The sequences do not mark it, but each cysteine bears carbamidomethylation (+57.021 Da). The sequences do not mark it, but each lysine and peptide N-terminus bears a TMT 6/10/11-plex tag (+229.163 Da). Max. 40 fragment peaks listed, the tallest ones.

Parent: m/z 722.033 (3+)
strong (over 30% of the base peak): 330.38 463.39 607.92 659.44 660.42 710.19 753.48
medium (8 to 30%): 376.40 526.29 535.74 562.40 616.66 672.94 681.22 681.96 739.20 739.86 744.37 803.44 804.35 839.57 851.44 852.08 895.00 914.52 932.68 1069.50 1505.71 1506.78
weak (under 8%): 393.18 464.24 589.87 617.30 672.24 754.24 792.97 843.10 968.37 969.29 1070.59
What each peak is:
376.40: y1
463.39: y2
562.40: y3
659.44: y4
330.38: y4(2+)
803.44: y6
932.68: y7
839.57: b5
968.37: b6
1069.50: b7
535.74: b7(2+)
616.66: b8(2+)
681.22: b9(2+)
710.19: b10(2+)
1505.71: b11
753.48: b11(2+)
851.44: b13(2+)
914.52: y7-H2O
589.87: y9-H2O(2+)
526.29: b7-H2O(2+)
607.92: b8-H2O(2+)
672.24: b9-H2O(2+)
744.37: b11-H2O(2+)
792.97: b12-H2O(2+)
464.24: y2+i
660.42: y4+i
804.35: y6+i
1070.59: b7+i
1506.78: b11+i
Proposed peptide: EYGPYETYEGSPVSK, 99%
Mods: only the fixed ones; Matched intensity: 83%; Bond coverage: 10 of 14; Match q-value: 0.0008; Protein match: Ribonucleoside-diphosphate reductase large subunit (Rrm1, P07742); Organism: Mus musculus; Precursor neutral mass: 2163.077 Da; Stretches of unproven order: E1-Y5

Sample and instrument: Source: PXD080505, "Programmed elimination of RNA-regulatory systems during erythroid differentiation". Organisms in this study: Homo sapiens and Mus musculus. Conditions of this sample: material: sorted blood reticulocytes; method: TMT multiplexed, SPS-MS3 with FAIMS; fraction: BPRP fraction 09. The peptides come from proteins digested with trypsin. Fragmentation: CID. The fragment scans are low resolution (about ±0.5 m/z).